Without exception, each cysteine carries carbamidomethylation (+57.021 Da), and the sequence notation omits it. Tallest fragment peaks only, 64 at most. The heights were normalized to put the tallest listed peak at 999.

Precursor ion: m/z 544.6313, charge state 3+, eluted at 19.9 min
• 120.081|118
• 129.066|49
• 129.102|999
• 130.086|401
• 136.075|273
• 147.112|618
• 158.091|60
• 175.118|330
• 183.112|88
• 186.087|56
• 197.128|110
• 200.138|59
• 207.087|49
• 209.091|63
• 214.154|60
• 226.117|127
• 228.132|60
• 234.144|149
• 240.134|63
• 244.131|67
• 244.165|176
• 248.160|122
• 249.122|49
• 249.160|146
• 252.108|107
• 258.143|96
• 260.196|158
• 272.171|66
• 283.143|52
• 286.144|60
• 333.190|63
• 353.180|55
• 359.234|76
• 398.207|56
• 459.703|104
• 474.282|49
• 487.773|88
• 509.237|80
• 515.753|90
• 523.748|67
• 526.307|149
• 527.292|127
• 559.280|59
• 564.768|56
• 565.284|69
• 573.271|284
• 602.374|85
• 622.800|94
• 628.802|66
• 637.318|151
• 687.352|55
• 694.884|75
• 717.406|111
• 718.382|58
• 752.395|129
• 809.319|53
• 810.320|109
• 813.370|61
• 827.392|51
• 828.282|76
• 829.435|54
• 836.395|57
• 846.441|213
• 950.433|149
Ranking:
  KN[Deamidated]GERPPHEVQVIK: 0.98
Mods: deamidation on N2
Elemental formula: C71H118N22O22
Precursor error: -4.3 ppm
Cleavages seen: 7 of 13
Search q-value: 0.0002
Taxon: Mus musculus
Precursor neutral mass: 1630.872 Da
Fragment assignments: [(147.112, "y1+ +K"), (260.196, "y2+ +I"), (244.165, "y4++ +QV"), (694.884, "y12++"), (752.395, "y13++ +N[Deamidated]"), (244.131, "b2+ +KN[Deamidated]"), (523.748, "b9++"), (637.318, "b11++ +VQ"), (129.102, "y1-H2O+"), (130.086, "y1-NH3+"), (226.117, "b2-H2O+"), (283.143, "b3-H2O+"), (207.087, "b4-NH3++"), (564.768, "b10-NH3++"), (628.802, "b11-NH3++")]

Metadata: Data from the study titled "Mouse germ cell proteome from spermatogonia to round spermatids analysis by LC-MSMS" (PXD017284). Organism of origin: Mus musculus. Experimental condition: material: male germ cells; fraction: fraction 1. The peptides come from proteins digested with trypsin. Acquisition: HCD on Q Exactive HF.